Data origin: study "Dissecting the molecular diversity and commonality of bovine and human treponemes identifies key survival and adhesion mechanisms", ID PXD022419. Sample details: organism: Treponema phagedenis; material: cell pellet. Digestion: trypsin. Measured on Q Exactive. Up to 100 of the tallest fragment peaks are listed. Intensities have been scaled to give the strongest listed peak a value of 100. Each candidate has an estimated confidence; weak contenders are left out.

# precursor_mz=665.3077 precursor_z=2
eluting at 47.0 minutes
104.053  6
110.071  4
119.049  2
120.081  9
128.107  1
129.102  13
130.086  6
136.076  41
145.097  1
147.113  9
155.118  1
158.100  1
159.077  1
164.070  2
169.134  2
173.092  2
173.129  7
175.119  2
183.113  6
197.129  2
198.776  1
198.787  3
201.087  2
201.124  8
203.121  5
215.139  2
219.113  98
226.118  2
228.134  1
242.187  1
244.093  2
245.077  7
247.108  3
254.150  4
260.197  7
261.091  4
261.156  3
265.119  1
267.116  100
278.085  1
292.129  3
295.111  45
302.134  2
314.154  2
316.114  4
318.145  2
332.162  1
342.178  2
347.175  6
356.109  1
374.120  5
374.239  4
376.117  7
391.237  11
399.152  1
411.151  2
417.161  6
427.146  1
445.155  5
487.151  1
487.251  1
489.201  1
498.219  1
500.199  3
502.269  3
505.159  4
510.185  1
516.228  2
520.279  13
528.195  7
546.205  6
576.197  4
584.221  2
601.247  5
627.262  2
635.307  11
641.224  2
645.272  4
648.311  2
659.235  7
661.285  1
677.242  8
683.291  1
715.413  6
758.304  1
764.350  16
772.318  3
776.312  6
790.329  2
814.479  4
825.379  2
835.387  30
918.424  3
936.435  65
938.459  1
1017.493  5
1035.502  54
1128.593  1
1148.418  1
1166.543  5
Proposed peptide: YMVTAEDEMLK
Conf.: 0.99
Theoretical neutral mass: 1328.5992 Da
Mass error: +1.2 ppm
Matched intensity: 66%
Backbone bonds with an ion: 10 of 10
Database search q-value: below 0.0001
Precursor neutral mass: 1328.601 Da
Residues the ladder does not order: none
Peak labels:
104.053 immonium M
129.102 y1-H2O
130.086 y1-NH3
136.076 immonium Y
145.097 int TA-CO
147.113 y1
173.092 int TA
173.129 int VT-CO
183.113 int VT-H2O
201.087 int AE
201.124 int VT
242.187 y2-H2O
245.077 int ED
260.197 y2
261.091 int EM
267.116 a2
295.111 b2
302.134 int TAE
314.154 int MVT-H2O
316.114 int AED
332.162 int MVT
356.109 int EDE-H2O
374.120 int EDE
376.117 int DEM
391.237 y3
417.161 int TAED
445.155 int AEDE
489.201 int DEML
502.269 y4-H2O
505.159 int EDEM
520.279 y4
635.307 y5
764.350 y6
835.387 y7
918.424 y8-H2O
936.435 y8
1017.493 y9-H2O
1035.502 y9
1166.543 y10